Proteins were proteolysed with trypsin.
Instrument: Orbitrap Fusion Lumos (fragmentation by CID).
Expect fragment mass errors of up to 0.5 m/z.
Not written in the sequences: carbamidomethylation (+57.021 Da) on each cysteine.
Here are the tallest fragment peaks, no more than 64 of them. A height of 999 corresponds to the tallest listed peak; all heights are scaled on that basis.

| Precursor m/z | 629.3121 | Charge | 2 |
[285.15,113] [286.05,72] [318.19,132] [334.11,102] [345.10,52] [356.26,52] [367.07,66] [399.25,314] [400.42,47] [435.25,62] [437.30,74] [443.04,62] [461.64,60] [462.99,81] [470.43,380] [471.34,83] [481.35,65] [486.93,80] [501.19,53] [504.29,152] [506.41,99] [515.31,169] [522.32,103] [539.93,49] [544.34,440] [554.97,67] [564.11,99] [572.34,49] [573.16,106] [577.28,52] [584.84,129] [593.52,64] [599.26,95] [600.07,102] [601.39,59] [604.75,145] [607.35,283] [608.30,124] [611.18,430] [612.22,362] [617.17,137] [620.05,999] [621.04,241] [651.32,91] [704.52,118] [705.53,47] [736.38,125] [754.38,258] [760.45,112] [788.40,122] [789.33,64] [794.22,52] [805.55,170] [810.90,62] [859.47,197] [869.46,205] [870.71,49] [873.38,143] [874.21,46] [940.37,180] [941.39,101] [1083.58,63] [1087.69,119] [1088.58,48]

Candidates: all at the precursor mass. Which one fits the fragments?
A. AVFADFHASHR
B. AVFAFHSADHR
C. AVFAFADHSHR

Option: A; peptide: AVFADFHASHR. Matching the b and y ions to the spectrum gives 16 for A, 11 for B and 13 for C.

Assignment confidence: 0.99
Fragment ions: 620.05 [precursor-H2O^2+], 544.34 [y9^2+], 470.43 [y4], 399.25 [y3], 607.35 [y5], 754.38 [y6], 869.46 [y7], 859.47 [b8], 940.37 [y8], 504.29 [b5], 318.19 [b3], 736.38 [y6-H2O], 608.30 [y5 isotope], 788.40 [b7], 1087.69 [y9], 760.45 [a7], 941.39 [y8 isotope], 651.32 [b6], 471.34 [y4 isotope], 789.33 [b7 isotope], 1083.58 [b10], 435.25 [y7^2+], 1088.58 [y9 isotope], 400.42 [y3 isotope]